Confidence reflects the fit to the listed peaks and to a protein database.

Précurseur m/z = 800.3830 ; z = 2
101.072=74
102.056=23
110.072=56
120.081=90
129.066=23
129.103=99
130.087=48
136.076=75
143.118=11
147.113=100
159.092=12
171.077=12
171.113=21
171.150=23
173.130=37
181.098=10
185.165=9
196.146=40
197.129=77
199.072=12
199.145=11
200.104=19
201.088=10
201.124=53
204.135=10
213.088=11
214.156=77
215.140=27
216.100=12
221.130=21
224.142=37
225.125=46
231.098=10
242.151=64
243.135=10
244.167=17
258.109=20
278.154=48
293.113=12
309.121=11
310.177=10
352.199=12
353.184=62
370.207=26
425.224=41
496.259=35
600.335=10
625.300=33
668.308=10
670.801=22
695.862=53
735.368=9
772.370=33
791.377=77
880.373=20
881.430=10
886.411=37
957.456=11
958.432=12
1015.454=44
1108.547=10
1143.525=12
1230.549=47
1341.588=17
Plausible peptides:
1. QLQSQENFEAFMK (firm, 99%)
Modified residues: none
Molecular formula: C70H106N18O23S
Precursor error: +7.2 ppm
Share of listed intensity explained: 62%
Taxon: Homo sapiens
Observed mass: 1598.751 Da
Order taken from the database: Q1-L2
What each peak is:
a1	101.072
E immonium	102.056
F immonium	120.081
y1-H2O	129.103
y1-NH3	130.087
y1	147.113
int. EA	201.088
a2	214.156
int. QS	216.100
b2-H2O	224.142
b2-NH3	225.125
b2	242.151
int. QE	258.109
y2	278.154
b3-H2O	352.199
b3-NH3	353.184
b3	370.207
y3	425.224
y4	496.259
y5	625.300
y11-H2O++	670.801
y6	772.370
precursor-H2O++	791.377
y7	886.411
b8-H2O	957.456
b8-NH3	958.432
y8	1015.454
y9	1143.525
y10	1230.549
y11-NH3	1341.588

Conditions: The analysed material came from Homo sapiens. Sample details: method: Q Exactive, LC-MS/MS. Fragmentation technique: HCD.